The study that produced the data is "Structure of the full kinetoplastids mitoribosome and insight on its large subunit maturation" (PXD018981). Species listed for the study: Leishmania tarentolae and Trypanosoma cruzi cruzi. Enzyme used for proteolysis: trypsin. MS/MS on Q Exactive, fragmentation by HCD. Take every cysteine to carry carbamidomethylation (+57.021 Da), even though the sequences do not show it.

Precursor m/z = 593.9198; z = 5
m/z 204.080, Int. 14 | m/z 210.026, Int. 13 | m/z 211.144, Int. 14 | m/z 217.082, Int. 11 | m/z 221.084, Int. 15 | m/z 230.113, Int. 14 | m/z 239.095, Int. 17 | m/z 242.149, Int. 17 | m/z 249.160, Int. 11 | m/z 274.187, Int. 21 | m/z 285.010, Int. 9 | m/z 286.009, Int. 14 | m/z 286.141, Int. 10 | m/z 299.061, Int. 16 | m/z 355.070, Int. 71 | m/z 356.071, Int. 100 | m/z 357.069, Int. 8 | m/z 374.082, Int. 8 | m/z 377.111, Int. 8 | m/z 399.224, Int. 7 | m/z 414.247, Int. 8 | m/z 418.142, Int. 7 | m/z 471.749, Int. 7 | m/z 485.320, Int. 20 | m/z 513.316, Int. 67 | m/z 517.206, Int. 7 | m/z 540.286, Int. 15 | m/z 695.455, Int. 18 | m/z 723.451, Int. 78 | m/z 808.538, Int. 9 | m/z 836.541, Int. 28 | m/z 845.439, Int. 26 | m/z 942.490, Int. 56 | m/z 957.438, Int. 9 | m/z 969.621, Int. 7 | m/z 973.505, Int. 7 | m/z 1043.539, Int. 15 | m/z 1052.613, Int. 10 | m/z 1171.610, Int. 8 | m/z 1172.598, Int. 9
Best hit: GRLSVPLLSECAGEVLIQTPPAHHEVR (0.90)
Modified residues: only the fixed ones | Elemental formula: C129H213N39O39S | Error: +0.8 ppm | Backbone bonds with an ion: 10 of 26 | Protein: Uncharacterized protein (LtaPh_3120300, A0A640KQ07) | Residues: 42-68 | Protein's organism: Leishmania tarentolae | Neutral mass: 2964.563 Da
Ion assignments: 211.144 is PL internal; 217.082 is SE internal; 230.113 is QT internal; 242.149 is IQ internal; 274.187 is y2; 286.141 is GEV internal; 377.111 is SEC internal; 399.224 is GEVL internal; 414.247 is b4; 418.142 is ECAG internal; 471.749 is y8++; 485.320 is a5; 513.316 is b5; 540.286 is y4; 695.455 is a7; 723.451 is b7; 808.538 is a8; 836.541 is b8; 845.439 is y7; 942.490 is y8; 1043.539 is y9; 1052.613 is b10